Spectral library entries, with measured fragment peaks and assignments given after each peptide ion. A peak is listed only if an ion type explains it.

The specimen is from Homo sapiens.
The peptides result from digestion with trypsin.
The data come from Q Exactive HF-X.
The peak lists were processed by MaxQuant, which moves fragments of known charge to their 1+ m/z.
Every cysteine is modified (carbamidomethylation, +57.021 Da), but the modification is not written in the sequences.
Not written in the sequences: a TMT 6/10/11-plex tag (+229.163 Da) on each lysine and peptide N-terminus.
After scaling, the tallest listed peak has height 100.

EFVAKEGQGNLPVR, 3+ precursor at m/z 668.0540
101.071   4 "imm(Q)";
102.055   4 "imm(E)";
112.087   4 "imm(R-NH3)";
120.081   9 "imm(F)";
158.093   5 "y1-NH3";
175.119   37 "y1";
230.171   100 "tag ion";
331.219   9 "a1";
354.215   14 "y3-NH3";
359.214   14 "b1";
371.241   9 "y3";
506.283   10 "b2";
605.351   7 "b3";
676.389   4 "b4";
840.473   5 "y8";
841.475   5 "y8 isotope";
1033.646   8 "b5";
1347.768   4 "b8";
1404.796   11 "b9";
1490.841   9 "a10";
1518.835   35 "b10";
1631.920   15 "b11";
1643.946   9 "y13"
Chance of being right: 0.99